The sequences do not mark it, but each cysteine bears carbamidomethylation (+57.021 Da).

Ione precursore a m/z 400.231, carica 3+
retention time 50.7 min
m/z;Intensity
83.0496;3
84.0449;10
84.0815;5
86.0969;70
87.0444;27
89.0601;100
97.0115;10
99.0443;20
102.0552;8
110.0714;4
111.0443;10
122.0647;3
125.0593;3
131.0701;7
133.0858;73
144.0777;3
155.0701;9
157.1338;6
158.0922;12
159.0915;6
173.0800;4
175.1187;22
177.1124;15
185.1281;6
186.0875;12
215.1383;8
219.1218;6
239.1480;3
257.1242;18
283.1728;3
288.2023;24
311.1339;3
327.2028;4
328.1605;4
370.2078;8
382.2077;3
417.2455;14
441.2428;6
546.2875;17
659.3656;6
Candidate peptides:
1) NAAIAVLEELR (99%)
Modified residues: none
Formula: C52H91N15O17
Calculated mass: 1197.6717 Da
Explained intensity: 40%
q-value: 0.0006
Neutral mass: 1197.671 Da
Residues whose order the peaks leave open: N1-A2
Peaks accounted for: 84.0449 -> imm(E-H2O) | 86.0969 -> imm(L/I) | 102.0552 -> imm(E) | 158.0922 -> a2 | 175.1187 -> y1 | 186.0875 -> b2 | 257.1242 -> b3 | 288.2023 -> y2 | 327.2028 -> int(AAIA) | 370.2078 -> b4 | 417.2455 -> y3 | 441.2428 -> b5 | 546.2875 -> y4 | 659.3656 -> y5

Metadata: The sample was sourced from Xenopus laevis. Experimental condition: material: oocyte lysate, cross-linked, size-exclusion void-volume fractions; time: stage II oocyte. For digestion, trypsin was used. The instrument used was Q Exactive.